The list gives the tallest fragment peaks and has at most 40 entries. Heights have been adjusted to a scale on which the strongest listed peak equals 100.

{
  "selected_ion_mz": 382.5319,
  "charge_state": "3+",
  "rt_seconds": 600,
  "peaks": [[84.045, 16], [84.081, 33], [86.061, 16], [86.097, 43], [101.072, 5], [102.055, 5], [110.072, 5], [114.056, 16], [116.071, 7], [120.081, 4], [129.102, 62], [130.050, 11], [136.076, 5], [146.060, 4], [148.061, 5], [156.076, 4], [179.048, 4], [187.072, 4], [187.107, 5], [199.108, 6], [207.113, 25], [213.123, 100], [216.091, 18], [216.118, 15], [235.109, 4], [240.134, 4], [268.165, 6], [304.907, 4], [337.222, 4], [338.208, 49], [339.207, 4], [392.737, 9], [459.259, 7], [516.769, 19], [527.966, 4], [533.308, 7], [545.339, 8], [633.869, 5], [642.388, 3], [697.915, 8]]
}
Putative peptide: [+42.0106]-ADDEKKRLE
P(correct): 0.99
Modifications: acetylation on the N-terminus
Elemental formula: C47H80N14O19
Calculated monoisotopic mass: 1144.5724 Da
Intensity explained: 35%
Bonds covered: 6 of 8
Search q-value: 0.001
Source protein: Troponin I (HERILL_LOCUS13438, A0A7R8V3H8)
Protein positions: 2-10
Species: Hermetia illucens
Neutral mass: 1144.574 Da
Order not fixed by the main ion series: K6-L8
Peak identities: 86.097 is Imm-L/I, 84.081 is Imm-K-NH3, 516.769 is y8(2+), 86.061 is a1, 114.056 is b1, 84.045 is Imm-E-H2O, 130.050 is y1-H2O, 392.737 is y6-H2O(2+), 545.339 is y4, 459.259 is y7(2+), 268.165 is y6(3+), 102.055 is Imm-E, 148.061 is y1, 337.222 is y5(2+)

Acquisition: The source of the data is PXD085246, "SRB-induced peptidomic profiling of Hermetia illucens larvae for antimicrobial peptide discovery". The sample was sourced from Hermetia illucens. Sample conditions: material: whole larvae; time: fifth-instar larvae, 24 h after challenge; treatment: untreated control; extract: 8 M urea lysate, ultrafiltration filtrate (peptides). The workflow contained no protease digestion step. Fragmentation by HCD; spectra measured on Q Exactive HF-X.